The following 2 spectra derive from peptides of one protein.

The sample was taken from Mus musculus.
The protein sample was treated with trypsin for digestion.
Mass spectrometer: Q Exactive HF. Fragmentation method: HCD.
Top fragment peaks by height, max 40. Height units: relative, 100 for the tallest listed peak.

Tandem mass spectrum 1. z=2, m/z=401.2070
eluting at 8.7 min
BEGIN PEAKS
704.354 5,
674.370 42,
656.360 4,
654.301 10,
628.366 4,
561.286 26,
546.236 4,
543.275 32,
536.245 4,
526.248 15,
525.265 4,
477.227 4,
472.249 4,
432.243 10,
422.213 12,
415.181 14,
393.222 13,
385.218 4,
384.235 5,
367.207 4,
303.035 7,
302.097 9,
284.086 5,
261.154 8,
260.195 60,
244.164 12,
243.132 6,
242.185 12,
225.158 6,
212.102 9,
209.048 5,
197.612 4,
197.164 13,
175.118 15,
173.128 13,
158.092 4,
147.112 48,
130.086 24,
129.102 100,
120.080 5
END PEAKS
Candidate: PNITDNK
Reliability: fairly high
Labelled peaks:
- y1, 147.112
- y2, 261.154
- y4, 477.227
- y6, 704.354
- b2, 212.102
- y1-H2O, 129.102
- y1-NH3, 130.086

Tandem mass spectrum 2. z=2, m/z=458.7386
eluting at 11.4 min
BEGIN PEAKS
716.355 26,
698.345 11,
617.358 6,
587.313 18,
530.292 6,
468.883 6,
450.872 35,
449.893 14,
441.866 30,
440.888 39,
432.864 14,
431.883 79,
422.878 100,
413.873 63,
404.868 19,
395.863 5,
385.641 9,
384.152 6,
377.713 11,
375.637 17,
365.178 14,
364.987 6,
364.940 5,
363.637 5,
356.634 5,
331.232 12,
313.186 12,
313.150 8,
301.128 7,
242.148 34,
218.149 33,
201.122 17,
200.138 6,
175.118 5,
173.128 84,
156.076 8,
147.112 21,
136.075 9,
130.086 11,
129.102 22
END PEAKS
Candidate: SIEGPSQAK
Reliability: high
Labelled peaks:
- y1, 147.112
- y2, 218.149
- y5, 530.292
- y6, 587.313
- y7, 716.355
- b2, 201.122
- y1-H2O, 129.102
- y1-NH3, 130.086
- y2-H2O, 200.138
- y7-H2O, 698.345
- a2, 173.128
- int. PSQ, 313.150

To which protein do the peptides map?
Filamin-C (Flnc, Q8VHX6).